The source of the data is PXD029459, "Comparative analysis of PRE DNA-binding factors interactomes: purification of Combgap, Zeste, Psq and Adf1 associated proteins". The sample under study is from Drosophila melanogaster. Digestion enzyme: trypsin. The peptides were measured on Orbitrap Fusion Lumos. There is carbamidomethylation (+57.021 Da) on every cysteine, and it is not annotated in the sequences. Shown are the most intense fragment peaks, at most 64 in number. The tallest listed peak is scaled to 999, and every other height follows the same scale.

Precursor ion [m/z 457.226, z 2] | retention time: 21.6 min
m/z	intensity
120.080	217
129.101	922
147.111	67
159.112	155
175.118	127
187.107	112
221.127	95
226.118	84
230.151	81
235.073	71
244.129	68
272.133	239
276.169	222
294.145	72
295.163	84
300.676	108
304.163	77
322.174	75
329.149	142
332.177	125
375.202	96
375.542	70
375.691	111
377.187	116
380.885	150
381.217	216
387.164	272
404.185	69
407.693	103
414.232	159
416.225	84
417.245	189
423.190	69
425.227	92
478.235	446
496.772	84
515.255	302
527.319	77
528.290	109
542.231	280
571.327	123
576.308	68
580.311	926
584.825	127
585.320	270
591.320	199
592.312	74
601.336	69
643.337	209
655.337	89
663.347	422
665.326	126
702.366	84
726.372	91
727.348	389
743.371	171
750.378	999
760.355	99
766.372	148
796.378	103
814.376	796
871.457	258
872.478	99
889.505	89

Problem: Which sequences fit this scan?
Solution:
* VSM[+15.9949]YLER - very high, 99%

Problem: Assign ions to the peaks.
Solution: 159.112 [a2], 175.118 [y1], 187.107 [b2], 304.163 [y2], 375.691 [y6-64^2], 407.693 [y6^2], 417.245 [y3], 425.227 [parent-64^2], 580.311 [y4], 663.347 [y5-64], 727.348 [y5], 750.378 [y6-64], 796.378 [y6-18], 814.376 [y6]